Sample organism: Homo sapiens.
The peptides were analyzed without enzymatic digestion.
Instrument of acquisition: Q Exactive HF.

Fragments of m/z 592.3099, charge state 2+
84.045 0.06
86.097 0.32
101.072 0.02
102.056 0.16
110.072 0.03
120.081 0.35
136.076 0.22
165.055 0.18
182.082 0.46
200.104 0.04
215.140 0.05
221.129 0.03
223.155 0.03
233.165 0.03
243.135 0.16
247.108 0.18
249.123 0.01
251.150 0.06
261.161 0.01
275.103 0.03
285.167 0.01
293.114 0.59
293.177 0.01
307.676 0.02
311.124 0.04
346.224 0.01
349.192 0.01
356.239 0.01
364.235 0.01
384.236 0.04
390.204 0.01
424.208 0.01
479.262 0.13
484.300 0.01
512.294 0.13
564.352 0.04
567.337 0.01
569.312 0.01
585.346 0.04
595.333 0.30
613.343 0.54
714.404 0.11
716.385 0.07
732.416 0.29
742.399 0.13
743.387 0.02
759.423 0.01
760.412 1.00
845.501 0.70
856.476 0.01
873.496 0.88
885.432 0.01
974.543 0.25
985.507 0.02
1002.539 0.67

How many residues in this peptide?
9 residues long.

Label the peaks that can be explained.
84.045 -> imm. E-H2O | 86.097 -> imm. L/I | 101.072 -> imm. Q | 102.056 -> imm. E | 120.081 -> imm. F | 136.076 -> imm. Y | 182.082 -> y1 | 215.140 -> internal LE-CO | 221.129 -> internal TF-CO | 233.165 -> internal FL-CO | 243.135 -> internal LE | 249.123 -> internal TF | 261.161 -> internal FL | 285.167 -> b2 | 293.114 -> y2-H2O | 311.124 -> y2 | 356.239 -> a3 | 384.236 -> b3 | 390.204 -> internal FLE | 424.208 -> y3 | 484.300 -> a4 | 512.294 -> b4 | 585.346 -> a5 | 595.333 -> b5-H2O | 613.343 -> b5 | 732.416 -> a6 | 742.399 -> b6-H2O | 743.387 -> b6-NH3 | 760.412 -> b6 | 845.501 -> a7 | 856.476 -> b7-NH3 | 873.496 -> b7 | 974.543 -> a8 | 985.507 -> b8-NH3 | 1002.539 -> b8

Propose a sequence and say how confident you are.
RQVQTFLEY [near certain, 99%]

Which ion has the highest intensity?
The m/z 760.412 peak is b6, meaning the first 6 residues (RQVQTF), charge 1+.

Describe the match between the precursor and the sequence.
Theoretical m/z 592.3089; mass error +1.6 ppm.

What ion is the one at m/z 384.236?
The identity of the m/z 384.236 peak is b3: the first 3 residues (RQV), charge 1+.